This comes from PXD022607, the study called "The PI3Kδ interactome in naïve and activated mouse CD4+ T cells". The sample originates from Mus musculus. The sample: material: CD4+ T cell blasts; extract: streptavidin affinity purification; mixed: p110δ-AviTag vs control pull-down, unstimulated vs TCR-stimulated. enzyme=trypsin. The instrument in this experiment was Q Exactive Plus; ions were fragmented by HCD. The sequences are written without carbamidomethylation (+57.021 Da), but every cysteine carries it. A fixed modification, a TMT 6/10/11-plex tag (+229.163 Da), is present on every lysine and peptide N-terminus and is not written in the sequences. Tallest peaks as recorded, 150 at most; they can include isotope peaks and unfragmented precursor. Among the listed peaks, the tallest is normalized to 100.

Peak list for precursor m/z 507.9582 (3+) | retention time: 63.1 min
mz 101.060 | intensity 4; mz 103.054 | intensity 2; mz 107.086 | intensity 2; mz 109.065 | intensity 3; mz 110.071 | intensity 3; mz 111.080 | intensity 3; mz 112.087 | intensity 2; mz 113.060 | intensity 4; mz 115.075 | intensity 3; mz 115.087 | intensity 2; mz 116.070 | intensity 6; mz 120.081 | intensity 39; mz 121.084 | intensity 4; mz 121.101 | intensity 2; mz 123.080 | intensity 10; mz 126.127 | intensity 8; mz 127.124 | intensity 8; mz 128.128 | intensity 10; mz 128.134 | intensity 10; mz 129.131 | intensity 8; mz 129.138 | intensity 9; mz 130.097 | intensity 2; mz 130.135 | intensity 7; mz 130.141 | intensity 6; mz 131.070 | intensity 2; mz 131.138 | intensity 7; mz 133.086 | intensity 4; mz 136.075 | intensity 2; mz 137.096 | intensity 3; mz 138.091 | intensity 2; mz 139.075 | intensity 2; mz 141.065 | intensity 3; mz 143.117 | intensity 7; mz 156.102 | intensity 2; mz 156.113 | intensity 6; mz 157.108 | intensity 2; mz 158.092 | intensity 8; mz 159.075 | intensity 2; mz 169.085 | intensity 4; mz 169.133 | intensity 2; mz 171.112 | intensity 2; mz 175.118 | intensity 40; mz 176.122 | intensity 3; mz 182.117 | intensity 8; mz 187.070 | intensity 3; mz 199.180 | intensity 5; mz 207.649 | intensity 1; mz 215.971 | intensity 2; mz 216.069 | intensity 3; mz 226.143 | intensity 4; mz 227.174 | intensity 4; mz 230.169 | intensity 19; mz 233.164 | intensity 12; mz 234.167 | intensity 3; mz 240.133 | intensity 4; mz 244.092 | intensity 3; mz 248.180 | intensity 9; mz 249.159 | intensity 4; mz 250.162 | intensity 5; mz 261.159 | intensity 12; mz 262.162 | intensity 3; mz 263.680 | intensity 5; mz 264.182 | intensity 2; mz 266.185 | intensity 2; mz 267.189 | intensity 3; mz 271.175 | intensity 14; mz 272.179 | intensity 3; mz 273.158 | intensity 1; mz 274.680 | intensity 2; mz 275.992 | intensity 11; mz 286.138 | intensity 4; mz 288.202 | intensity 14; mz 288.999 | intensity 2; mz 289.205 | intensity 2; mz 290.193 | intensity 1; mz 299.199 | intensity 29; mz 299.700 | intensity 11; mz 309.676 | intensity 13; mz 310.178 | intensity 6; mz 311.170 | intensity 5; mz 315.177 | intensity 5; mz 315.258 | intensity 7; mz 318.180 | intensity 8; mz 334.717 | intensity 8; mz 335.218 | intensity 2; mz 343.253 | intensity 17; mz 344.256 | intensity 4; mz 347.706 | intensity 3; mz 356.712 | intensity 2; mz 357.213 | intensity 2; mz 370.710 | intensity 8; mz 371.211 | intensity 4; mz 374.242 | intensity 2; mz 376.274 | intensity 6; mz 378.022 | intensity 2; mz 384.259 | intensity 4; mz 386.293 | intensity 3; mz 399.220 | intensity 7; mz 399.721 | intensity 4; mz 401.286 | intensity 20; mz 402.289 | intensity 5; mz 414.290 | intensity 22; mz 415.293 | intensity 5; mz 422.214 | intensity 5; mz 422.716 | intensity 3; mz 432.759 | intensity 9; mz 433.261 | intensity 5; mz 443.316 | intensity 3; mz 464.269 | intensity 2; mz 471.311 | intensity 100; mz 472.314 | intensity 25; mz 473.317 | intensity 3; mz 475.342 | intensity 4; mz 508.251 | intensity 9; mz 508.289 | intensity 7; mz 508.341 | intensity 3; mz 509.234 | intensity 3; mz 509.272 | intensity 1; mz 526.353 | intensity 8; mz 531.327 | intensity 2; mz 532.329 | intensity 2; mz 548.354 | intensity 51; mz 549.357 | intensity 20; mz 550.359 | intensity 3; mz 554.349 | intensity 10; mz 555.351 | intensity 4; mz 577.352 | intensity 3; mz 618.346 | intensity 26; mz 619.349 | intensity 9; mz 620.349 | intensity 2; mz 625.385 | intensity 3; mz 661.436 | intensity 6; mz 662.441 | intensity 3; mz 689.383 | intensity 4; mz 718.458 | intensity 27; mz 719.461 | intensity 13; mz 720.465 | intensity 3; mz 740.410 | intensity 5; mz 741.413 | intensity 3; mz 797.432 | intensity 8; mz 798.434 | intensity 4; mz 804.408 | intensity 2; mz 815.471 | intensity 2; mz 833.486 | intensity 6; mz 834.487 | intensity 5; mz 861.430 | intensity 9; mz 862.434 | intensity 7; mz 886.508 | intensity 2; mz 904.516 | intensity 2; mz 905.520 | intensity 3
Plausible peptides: {"LAGM[Oxidation]ADGLFLLR": "very high"}
Chemical formula: C66[13C]4H117N16[15N]O18S; Calculated monoisotopic mass: 1520.8588 Da; Error: -3.9 ppm; Matched intensity: 69%; Cleavages seen: 11 of 11; From protein: Tyrosine-protein kinase ZAP-70 (Zap70, P43404); Species: Mus musculus; Measured neutral mass: 1520.853 Da; Residues the ladder does not order: none
Annotated peaks: y1 = 175.118, y2 = 288.202, y3 = 401.286, y4 = 548.354, y4++ = 274.680, y5 = 661.436, y6 = 718.458, y7 = 833.486, y8 = 904.516, b1 = 343.253, b2 = 414.290, b3 = 471.311, b4 = 618.346, b5 = 689.383, b6 = 804.408, b7 = 861.430, y1-H2O = 157.108, y1-NH3 = 158.092, y2-NH3 = 271.175, y3-NH3 = 384.259, y4-NH3 = 531.327, y7-H2O = 815.471, y8-H2O = 886.508, b4-CH4SO = 554.349, b5-CH4SO = 625.385, b6-CH4SO = 740.410, b7-CH4SO = 797.432, a1 = 315.258, a2 = 386.293, a3 = 443.316, int GL-CO = 143.117, int AD-CO = 159.075, int GL = 171.112, int AD = 187.070, int LL-CO = 199.180, int LL = 227.174, int LF-CO = 233.164, int ADG = 244.092, int LF = 261.159, int DGL = 286.138, int GLF = 318.180, int LFL = 374.242, Imm-R-NH3 = 112.087, Imm-F = 120.081, intact tag = 230.169, reporter ion = 126.127, reporter ion = 127.124, reporter ion = 128.128, reporter ion = 128.134, reporter ion = 129.131, reporter ion = 129.138, reporter ion = 130.135, reporter ion = 130.141, reporter ion = 131.138, Imm-F M+1 = 121.084, y1 M+1 = 176.122, int LF-CO M+1 = 234.167, int LF M+1 = 262.162, y2-NH3 M+1 = 272.179, y2 M+1 = 289.205, b1 M+1 = 344.256, y3 M+1 = 402.289, b2 M+1 = 415.293, b3 M+1 = 472.314, b3 M+2 = 473.317, y4 M+1 = 549.357, y4 M+2 = 550.359, b4-CH4SO M+1 = 555.351, b4 M+1 = 619.349, b4 M+2 = 620.349, y5 M+1 = 662.441, y6 M+1 = 719.461, y6 M+2 = 720.465, b6-CH4SO M+1 = 741.413, b7-CH4SO M+1 = 798.434, y7 M+1 = 834.487, b7 M+1 = 862.434